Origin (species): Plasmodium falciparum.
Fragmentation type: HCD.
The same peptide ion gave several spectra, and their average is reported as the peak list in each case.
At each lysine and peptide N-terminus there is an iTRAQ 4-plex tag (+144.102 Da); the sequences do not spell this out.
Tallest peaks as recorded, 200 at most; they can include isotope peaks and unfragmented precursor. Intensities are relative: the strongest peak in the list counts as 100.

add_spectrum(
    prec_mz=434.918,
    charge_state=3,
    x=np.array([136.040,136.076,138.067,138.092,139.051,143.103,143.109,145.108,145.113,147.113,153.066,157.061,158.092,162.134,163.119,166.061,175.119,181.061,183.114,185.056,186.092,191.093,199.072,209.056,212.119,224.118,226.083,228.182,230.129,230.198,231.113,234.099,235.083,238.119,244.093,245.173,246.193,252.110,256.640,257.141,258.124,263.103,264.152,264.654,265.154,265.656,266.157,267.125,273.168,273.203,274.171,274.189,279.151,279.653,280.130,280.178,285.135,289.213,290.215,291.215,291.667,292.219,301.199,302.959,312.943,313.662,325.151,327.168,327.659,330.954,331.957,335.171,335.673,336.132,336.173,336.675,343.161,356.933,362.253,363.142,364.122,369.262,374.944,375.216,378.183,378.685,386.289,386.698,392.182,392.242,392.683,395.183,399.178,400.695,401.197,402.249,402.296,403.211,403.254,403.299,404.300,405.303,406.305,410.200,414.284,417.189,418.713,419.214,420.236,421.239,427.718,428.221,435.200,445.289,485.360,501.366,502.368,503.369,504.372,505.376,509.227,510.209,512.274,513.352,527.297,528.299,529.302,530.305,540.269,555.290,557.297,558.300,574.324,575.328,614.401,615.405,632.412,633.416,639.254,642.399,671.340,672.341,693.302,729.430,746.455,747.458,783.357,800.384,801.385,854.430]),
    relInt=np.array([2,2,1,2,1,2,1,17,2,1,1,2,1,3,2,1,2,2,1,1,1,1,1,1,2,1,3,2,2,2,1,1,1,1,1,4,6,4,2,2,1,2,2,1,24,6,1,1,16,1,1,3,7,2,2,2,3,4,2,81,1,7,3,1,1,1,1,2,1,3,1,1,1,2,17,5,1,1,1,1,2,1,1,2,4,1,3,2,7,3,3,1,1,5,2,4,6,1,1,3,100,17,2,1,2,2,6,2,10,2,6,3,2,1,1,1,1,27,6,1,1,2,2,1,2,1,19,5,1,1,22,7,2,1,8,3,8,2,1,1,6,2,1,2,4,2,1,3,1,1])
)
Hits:
1. QFHNEVLK | secure, 99%
Mods: only the fixed ones; Chemical formula: C54[13C]6H95N15[15N]2O15; Calculated monoisotopic mass: 1301.7336 Da; Share of listed intensity explained: 71%; Cleavages seen: 7 of 7; Residues the ladder does not order: none
Assignments: 145.11 intact tag, 224.12 HN-CO internal, 226.08 NE-H2O internal, 244.09 NE internal, 245.17 a1, 252.11 HN internal, 257.14 FH-CO internal, 273.17 b1, 273.20 y1-H2O, 274.17 b1 isotope, 274.19 y1-NH3, 279.15 b3++, 279.65 b3++ isotope, 285.14 FH internal, 291.22 y1, 292.22 y1 isotope, 325.15 NEV-H2O internal, 327.17 b4-H2O++, 327.66 b4-NH3++, 336.17 b4++, 336.68 b4++ isotope, 343.16 NEV internal, 386.29 y2-H2O, 392.18 b5-NH3++, 392.24 a2, 392.68 b5-NH3++ isotope, 399.18 FHN internal, 400.70 b5++, 401.20 b5++ isotope, 403.21 b2-NH3, 404.30 y2, 405.30 y2 isotope, 406.31 y2 2nd isotope, 420.24 b2, 421.24 b2 isotope, 485.36 y3-H2O, 503.37 y3, 504.37 y3 isotope, 505.38 y3 2nd isotope, 529.30 a3, 530.31 a3 isotope, 540.27 b3-NH3, 557.30 b3, 558.30 b3 isotope, 614.40 y4-H2O, 615.41 y4-H2O isotope, 632.41 y4, 633.42 y4 isotope, 671.34 b4, 672.34 b4 isotope, 729.43 y5-NH3, 746.46 y5, 747.46 y5 isotope, 783.36 b5-NH3, 800.38 b5, 801.39 b5 isotope